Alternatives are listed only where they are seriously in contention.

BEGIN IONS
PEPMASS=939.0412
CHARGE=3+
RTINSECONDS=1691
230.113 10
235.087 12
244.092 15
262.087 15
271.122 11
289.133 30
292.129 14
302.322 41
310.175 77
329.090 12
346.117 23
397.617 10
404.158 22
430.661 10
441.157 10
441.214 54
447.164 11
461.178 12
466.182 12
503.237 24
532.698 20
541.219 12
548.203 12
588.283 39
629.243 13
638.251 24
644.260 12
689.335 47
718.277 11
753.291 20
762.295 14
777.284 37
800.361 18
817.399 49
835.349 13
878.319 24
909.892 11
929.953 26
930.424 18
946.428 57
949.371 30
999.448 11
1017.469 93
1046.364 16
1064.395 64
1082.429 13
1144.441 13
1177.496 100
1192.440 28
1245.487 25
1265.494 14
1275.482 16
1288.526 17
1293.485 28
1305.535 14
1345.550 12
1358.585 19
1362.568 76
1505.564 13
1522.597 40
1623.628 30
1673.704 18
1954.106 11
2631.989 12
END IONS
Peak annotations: y2 +YK at 310.175; y3 +M at 441.214; y4 +F at 588.283; y5 +T at 689.335; y6 +Q at 817.399; y7 +E at 946.428; y8 +A at 1017.469; y9 +C[+57.0215] at 1177.496; y10 +Q at 1305.535; y11 +G at 1362.568; y12 +C[+57.0215] at 1522.597; y13 +T at 1623.628; b2 +C[+57.0215]K at 289.133; b3 +D at 404.158; b4 +G at 461.178; b5 +S at 548.203; b8 +GGD at 777.284; b9 +T at 878.319; b10 +A at 949.371; b11 +D at 1064.395; b11++ at 532.698; b12 +Q at 1192.440; b13 +T at 1293.485; y6-NH3 at 800.361; y8-H2O at 999.448; y10-NH3 at 1288.526; y11-NH3 at 1345.550; y12-NH3 at 1505.564; y12-NH3++ at 753.291; b2-H2O at 271.122; b9-H2O++ at 430.661; b10-H2O++ at 466.182; b11-H2O at 1046.364; b13-H2O at 1275.482; b13-H2O++ at 638.251; b14-H2O++ at 718.277; a13 at 1265.494; int(QT) at 230.113; int(DQ) at 244.092; int(C[+57.0215]GQ) at 346.117; int(QTC[+57.0215]G) at 447.164
Best candidate: C[+57.0215]KDGSGGDTADQTC[+57.0215]GQC[+57.0215]AEQTFMYK (99%)
Modifications: carbamidomethylation on C1, carbamidomethylation on C14 and carbamidomethylation on C17
Formula: C111H171N33O45S4
Intensity explained: 77%
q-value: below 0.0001

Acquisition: Origin (species): Giardia duodenalis assemblage B. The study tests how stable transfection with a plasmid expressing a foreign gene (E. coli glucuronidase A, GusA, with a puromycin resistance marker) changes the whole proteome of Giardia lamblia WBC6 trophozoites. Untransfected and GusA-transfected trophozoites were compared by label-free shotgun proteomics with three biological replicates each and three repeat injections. Sample details: strain: WBC6; material: trophozoites; genotype: wild type (untransfected); medium: modified TYI-S-33. Protein digestion was performed with trypsin. Fragmentation by HCD; spectra measured on Q Exactive HF.